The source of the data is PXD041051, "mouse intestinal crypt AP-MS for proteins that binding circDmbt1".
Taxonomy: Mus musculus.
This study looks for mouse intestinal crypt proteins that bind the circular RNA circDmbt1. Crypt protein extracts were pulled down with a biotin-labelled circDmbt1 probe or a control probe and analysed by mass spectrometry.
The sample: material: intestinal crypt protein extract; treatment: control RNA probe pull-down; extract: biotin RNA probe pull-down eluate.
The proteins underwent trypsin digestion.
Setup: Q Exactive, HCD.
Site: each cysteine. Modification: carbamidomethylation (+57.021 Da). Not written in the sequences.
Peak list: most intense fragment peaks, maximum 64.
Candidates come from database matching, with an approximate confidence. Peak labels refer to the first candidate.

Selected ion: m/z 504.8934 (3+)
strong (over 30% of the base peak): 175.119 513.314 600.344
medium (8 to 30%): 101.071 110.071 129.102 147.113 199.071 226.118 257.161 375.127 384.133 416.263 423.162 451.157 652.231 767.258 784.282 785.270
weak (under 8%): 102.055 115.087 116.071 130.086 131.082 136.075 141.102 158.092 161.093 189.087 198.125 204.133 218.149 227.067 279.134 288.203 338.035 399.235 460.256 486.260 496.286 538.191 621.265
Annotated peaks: y(1) (175.119); y(2) (288.203); y(3) (416.263); y(4) (513.314); y(4)(2+) (257.161); y(5) (600.344); b(7) (785.270); y(1)-17 (158.092); y(3)-17 (399.235); y(4)-17 (496.286); b(2)-18 (227.067); b(4)-18 (451.157); b(5)-18 (538.191); b(6)-18 (652.231); b(7)-18 (767.258); b(7)-18(2+) (384.133); a(1) (102.055); internal PQ-28 (198.125); internal PQ (226.118); Q immonium (101.071); H immonium (110.071)
Top candidate: EDSHSNDQSPQIR [firm]
Mods: none; Elemental formula: C59H93N21O26; Monoisotopic mass: 1511.6601 Da; Precursor error: -1.1 ppm; Explained intensity: 72%; From protein: Echinoderm microtubule-associated protein-like 4 (Eml4, Q3UMY5); Protein positions: 130-142; Species: Mus musculus; Neutral mass: 1511.658 Da; Order taken from the database: E1-D7